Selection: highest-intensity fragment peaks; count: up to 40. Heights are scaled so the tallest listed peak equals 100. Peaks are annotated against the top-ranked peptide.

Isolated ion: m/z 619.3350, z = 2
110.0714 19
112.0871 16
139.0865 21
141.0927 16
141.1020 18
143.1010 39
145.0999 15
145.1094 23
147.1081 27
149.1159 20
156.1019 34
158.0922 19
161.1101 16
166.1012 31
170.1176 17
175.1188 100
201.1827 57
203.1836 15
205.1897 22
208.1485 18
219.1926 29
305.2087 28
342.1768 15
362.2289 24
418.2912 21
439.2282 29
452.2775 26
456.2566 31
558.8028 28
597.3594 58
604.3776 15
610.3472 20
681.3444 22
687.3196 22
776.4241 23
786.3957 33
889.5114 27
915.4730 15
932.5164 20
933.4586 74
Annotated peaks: 112.0871: imm. R-NH3; 158.0922: y1-NH3; 175.1188: y1; 342.1768: y3-NH3; 439.2282: y4-NH3; 452.2775: b1; 456.2566: y4; 687.3196: y6; 786.3957: y7
Sequences that fit: {"(itraq8)-FVC(cam)APPSR": 0.95}
Monoisotopic mass: 1236.6592 Da; Share of listed intensity explained: 26%; Bonds covered: 4 of 7; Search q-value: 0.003; Order not fixed by the main ion series: C3-A4, P5-S7

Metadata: Proteins were digested with trypsin. The mass spectrometer used for acquisition was Q Exactive.